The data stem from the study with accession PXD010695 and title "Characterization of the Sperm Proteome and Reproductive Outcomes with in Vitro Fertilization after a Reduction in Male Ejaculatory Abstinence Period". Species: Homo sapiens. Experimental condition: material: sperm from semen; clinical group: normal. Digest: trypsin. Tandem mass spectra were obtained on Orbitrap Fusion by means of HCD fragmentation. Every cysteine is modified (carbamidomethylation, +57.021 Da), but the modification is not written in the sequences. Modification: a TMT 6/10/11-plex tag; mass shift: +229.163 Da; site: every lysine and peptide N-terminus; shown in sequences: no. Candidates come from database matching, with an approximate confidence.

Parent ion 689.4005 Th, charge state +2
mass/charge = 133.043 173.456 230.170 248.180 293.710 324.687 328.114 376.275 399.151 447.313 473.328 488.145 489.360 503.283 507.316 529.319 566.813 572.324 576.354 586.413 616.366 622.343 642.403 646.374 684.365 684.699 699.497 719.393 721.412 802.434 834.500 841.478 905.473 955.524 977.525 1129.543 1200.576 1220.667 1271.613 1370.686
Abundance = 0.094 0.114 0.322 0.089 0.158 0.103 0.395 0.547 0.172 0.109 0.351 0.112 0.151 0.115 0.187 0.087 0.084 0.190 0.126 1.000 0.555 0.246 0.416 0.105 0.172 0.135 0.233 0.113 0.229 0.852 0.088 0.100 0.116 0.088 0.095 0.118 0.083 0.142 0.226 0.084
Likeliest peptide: NLDFWPK
How sure: almost certain
Close rivals: none close
Modified residues: only the fixed ones | Elemental formula: C61[13C]8H102N12[15N]2O15 | Calculated monoisotopic mass: 1376.7858 Da | Precursor error: +0.5 ppm | Matched intensity: 19% | Taxon: Homo sapiens | Stretches of unproven order: N1-D3
Peaks accounted for:
- intact tag, 230.170
- y1, 376.275
- y2, 473.328
- b3, 572.324
- b4, 719.393
- b5, 905.473